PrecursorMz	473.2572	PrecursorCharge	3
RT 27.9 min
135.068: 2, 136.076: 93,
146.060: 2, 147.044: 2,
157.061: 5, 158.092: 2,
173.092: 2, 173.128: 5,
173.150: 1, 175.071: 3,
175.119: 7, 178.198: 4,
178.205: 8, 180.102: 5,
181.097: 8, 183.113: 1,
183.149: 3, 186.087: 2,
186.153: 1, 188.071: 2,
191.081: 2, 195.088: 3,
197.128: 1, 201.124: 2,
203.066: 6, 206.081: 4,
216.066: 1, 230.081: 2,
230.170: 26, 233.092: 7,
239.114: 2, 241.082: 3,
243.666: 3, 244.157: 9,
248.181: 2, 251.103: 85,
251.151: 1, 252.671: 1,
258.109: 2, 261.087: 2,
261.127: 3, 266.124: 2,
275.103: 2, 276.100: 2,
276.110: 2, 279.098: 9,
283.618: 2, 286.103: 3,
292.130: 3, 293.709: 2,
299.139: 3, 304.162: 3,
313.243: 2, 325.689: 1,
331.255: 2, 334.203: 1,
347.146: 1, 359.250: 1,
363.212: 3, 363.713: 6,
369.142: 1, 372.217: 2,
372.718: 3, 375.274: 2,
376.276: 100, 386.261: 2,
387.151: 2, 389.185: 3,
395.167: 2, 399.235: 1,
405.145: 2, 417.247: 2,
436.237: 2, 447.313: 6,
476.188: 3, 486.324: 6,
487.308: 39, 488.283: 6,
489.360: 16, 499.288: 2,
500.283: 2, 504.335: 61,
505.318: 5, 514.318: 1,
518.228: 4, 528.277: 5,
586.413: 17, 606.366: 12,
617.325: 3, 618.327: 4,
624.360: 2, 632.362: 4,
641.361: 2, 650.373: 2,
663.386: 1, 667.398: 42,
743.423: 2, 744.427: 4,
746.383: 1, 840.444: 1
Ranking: {"IM[+15.9949]QEEGQPLK[+229.1629]": "confident"}
Modifications: oxidation on M2 and a TMT 6/10/11-plex tag on K10
Monoisotopic mass: 1416.7486 Da
Precursor error: +0.9 ppm
Intensity explained: 23%
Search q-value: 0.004
Source protein: PAT complex subunit CCDC47 (Ccdc47, Q9D024)
Protein positions: 342-351
Protein's organism: Mus musculus
Peak annotations: [(197.128, "b2-CH4SO"), (230.170, "intact tag"), (261.127, "b2"), (293.709, "y3++"), (359.250, "y1-NH3"), (376.276, "y1"), (389.185, "b3"), (489.360, "y2"), (518.228, "b4"), (586.413, "y3")]

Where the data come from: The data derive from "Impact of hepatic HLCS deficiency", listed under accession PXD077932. Sample species: Mus musculus. Sample details: run type: fraction series; material: liver; genotype: Hlcs floxed; time: 24 h fasted; tmt mix: eGFP-injected control and iCre-injected Hlcs liver knockout; fraction: 6. The enzyme used for digestion was trypsin. Fragmentation was carried out by HCD, with Orbitrap Fusion Lumos as the instrument.